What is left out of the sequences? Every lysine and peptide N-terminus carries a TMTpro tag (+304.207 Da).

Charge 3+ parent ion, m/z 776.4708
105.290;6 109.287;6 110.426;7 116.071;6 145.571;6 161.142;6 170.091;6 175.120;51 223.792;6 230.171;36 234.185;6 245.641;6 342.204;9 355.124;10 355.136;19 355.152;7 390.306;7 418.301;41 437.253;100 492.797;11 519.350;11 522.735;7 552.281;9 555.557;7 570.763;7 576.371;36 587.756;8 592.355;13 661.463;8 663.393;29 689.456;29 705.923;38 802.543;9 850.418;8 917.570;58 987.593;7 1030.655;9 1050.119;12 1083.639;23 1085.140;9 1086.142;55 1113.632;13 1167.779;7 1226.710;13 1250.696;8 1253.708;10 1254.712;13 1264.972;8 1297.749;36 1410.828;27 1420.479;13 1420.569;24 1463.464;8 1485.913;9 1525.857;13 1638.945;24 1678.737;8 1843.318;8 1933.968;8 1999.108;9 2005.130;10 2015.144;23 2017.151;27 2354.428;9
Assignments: 175.120 = y1 +R; 437.253 = y3 +YV; 552.281 = y4 +D; 492.797 = y5^2+ +K; 1113.632 = y6 +E; 1226.710 = y7 +L; 1297.749 = y8 +A; 1410.828 = y9 +L; 705.923 = y9^2+; 1525.857 = y10 +D; 1638.945 = y11 +L; 418.301 = b1 +L; 519.350 = b2 +T; 576.371 = b3 +G; 689.456 = b4 +L; 802.543 = b5 +L; 917.570 = b6 +D; 1030.655 = b7 +L; 390.306 = a1; 661.463 = a4; 342.204 = int LLD
Assignment: LTGLLDLALEKDYVR
Posterior probability: 0.99
Runners-up: none
Formula: C94[13C]14H181N21[15N]4O30 | Precursor error: +6.4 ppm | Share of listed intensity explained: 51% | Backbone bonds with an ion: 13 of 14 | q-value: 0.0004

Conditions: Derived from Mus musculus. Recorded for this sample: run type: fraction series; material: white adipose tissue; fraction: basic pH reverse phase fraction 12. The protein sample was treated with trypsin for digestion. MS instrument: Q Exactive HF | fragmentation: HCD.